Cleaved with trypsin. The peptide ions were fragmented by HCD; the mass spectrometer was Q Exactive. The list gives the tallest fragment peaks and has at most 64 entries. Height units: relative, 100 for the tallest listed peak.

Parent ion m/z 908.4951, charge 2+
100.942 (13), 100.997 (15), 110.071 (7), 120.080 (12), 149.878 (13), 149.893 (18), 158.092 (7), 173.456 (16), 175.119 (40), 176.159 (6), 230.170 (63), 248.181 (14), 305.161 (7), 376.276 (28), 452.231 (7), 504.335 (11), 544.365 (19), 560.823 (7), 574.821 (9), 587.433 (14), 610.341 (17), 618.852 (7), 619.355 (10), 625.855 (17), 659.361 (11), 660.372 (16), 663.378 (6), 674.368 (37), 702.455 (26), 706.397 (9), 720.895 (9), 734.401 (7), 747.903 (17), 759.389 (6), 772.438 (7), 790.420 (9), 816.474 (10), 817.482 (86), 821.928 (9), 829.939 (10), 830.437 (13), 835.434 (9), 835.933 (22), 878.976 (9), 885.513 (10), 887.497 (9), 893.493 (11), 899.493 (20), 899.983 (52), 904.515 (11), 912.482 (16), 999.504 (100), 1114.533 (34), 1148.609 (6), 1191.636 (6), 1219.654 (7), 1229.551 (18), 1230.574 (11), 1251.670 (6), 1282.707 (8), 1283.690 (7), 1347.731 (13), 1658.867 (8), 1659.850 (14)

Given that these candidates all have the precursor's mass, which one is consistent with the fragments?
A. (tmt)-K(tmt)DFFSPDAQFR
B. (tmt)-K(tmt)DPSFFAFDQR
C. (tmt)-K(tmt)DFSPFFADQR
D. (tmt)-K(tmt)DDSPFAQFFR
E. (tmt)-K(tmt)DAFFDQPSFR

Answer: D
The number of matched b and y ions is 6 for A, 5 for B, 5 for C, 14 for D and 6 for E.

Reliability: 99%
Peak labels:
  120.08 imm(F)
  158.09 y1-NH3
  175.12 y1
  230.17 tag ion
  305.16 y2-NH3
  452.23 y3-NH3
  574.82 b6^2
  587.43 b1
  610.34 b7^2
  674.37 b8^2
  702.46 b2
  747.90 b9^2
  817.48 b3
  887.50 b4-NH3
  899.49 prec-H2O^2
  899.98 prec-NH3^2
  904.52 b4
  912.48 y7
  999.50 y8
  1114.53 y9
  1229.55 y10
  1347.73 b8